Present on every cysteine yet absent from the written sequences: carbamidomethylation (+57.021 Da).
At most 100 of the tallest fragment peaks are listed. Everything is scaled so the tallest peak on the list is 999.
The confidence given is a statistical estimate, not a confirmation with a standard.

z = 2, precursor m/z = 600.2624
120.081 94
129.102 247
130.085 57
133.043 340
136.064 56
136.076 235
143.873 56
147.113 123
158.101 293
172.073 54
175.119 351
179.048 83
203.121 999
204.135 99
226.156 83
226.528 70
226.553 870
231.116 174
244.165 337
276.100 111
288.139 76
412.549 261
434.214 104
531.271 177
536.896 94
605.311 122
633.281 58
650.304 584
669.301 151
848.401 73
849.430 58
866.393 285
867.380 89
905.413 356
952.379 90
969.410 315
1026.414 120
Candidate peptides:
- MVGNEGM[Oxidation]NFGK: 0.99
Molecular formula: C49H78N14O17S2; Calculated mass: 1198.5111 Da; Explained intensity: 36%; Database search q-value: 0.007; Protein: Major Facilitator Superfamily protein (CBS1_07285, A0ABX5QSR6); Location: 3-13; Species: Fervidobacterium changbaicum; Neutral mass: 1198.510 Da; Order taken from the database: M1-V2, N4-E5, G6-F9
Fragment assignments:
ion	m/z
Imm-F	120.081
y1-H2O	129.102
y1-NH3	130.085
y1	147.113
a2	203.121
y2	204.135
b2	231.116
b3	288.139
y6	669.301
y9-CH4SO	905.413
y9-NH3	952.379
y9	969.410

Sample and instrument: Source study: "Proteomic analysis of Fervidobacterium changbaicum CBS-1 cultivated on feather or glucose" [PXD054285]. Organism: Fervidobacterium changbaicum. The sample: strain: CBS-1; genome: CP026721. Proteolysis: trypsin. The measurements were made on Orbitrap Exploris 480.